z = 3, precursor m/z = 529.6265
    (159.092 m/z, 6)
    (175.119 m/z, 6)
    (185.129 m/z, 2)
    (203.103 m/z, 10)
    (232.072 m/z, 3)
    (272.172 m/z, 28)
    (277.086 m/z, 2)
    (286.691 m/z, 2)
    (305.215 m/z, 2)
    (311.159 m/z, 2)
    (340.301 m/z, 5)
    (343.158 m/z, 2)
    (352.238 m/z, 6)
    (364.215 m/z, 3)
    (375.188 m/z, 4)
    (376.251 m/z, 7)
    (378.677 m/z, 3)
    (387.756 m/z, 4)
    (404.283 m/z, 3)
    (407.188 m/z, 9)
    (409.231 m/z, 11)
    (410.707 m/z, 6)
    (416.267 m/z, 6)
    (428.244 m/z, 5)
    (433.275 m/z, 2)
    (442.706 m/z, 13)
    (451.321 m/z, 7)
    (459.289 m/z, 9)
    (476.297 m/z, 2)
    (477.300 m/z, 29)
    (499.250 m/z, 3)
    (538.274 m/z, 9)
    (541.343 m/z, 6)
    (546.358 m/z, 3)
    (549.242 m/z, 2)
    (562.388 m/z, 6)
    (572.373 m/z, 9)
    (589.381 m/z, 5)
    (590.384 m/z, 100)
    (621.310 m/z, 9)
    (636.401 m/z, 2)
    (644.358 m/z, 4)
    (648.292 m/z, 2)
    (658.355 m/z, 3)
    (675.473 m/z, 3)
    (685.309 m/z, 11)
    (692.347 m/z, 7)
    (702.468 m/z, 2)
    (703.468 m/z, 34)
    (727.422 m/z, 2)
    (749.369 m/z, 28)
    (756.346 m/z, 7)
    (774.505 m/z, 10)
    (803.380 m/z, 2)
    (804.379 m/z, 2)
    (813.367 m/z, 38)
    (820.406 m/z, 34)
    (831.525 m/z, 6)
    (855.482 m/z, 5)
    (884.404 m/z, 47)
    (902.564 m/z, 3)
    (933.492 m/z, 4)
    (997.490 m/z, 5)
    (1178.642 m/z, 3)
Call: (+304.21)-ATLIAGAM(+15.99)EHPR (99%)
Modified residues: a TMTpro tag on the N-terminus and oxidation on M8; Molecular formula: C62[13C]7H116N18[15N]2O20S; Calculated mass: 1585.8571 Da; Intensity explained: 83%; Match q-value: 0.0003; Protein match: Low-density lipoprotein receptor-related protein 1B (Lrp1b, Q9JI18); Taxon: Mus musculus; Observed mass: 1585.858 Da; Stretches of unproven order: none
Matched peaks:
    (159.092 m/z, 6) = ?
    (175.119 m/z, 6) = y1
    (185.129 m/z, 2) = int(IA)
    (203.103 m/z, 10) = ?
    (232.072 m/z, 3) = ?
    (272.172 m/z, 28) = y2
    (277.086 m/z, 2) = int(M(+15.99)E)
    (286.691 m/z, 2) = ?
    (305.215 m/z, 2) = cleaved tag
    (311.159 m/z, 2) = y5-CH4SO 2+
    (340.301 m/z, 5) = ?
    (343.158 m/z, 2) = y5 2+
    (352.238 m/z, 6) = ?
    (364.215 m/z, 3) = ?
    (375.188 m/z, 4) = y7-CH4SO 2+
    (376.251 m/z, 7) = b1
    (378.677 m/z, 3) = y6 2+
    (387.756 m/z, 4) = ?
    (404.283 m/z, 3) = ?
    (407.188 m/z, 9) = y7 2+
    (409.231 m/z, 11) = y3
    (410.707 m/z, 6) = y8-CH4SO 2+
    (416.267 m/z, 6) = ?
    (428.244 m/z, 5) = ?
    (433.275 m/z, 2) = ?
    (442.706 m/z, 13) = y8 2+
    (451.321 m/z, 7) = ?
    (459.289 m/z, 9) = b2-H2O
    (476.297 m/z, 2) = ?
    (477.300 m/z, 29) = b2
    (499.250 m/z, 3) = y9 2+
    (538.274 m/z, 9) = y4
    (541.343 m/z, 6) = ?
    (546.358 m/z, 3) = ?
    (549.242 m/z, 2) = ?
    (562.388 m/z, 6) = a3
    (572.373 m/z, 9) = b3-H2O
    (589.381 m/z, 5) = ?
    (590.384 m/z, 100) = b3
    (621.310 m/z, 9) = y5-CH4SO
    (636.401 m/z, 2) = ?
    (644.358 m/z, 4) = ?
    (648.292 m/z, 2) = ?
    (658.355 m/z, 3) = b10 2+
    (675.473 m/z, 3) = a4
    (685.309 m/z, 11) = y5
    (692.347 m/z, 7) = y6-CH4SO
    (702.468 m/z, 2) = ?
    (703.468 m/z, 34) = b4
    (727.422 m/z, 2) = ?
    (749.369 m/z, 28) = y7-CH4SO
    (756.346 m/z, 7) = y6
    (774.505 m/z, 10) = b5
    (803.380 m/z, 2) = ?
    (804.379 m/z, 2) = ?
    (813.367 m/z, 38) = y7
    (820.406 m/z, 34) = y8-CH4SO
    (831.525 m/z, 6) = b6
    (855.482 m/z, 5) = ?
    (884.404 m/z, 47) = y8
    (902.564 m/z, 3) = b7
    (933.492 m/z, 4) = y9-CH4SO
    (997.490 m/z, 5) = y9
    (1178.642 m/z, 3) = b9

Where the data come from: Sample species: Mus musculus. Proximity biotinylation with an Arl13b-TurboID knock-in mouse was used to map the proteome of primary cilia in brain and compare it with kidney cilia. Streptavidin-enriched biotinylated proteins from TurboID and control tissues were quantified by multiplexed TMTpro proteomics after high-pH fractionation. The sample: extract: streptavidin-enriched biotinylated proteins; fraction: fraction 7. Digest: trypsin. Fragmentation: HCD.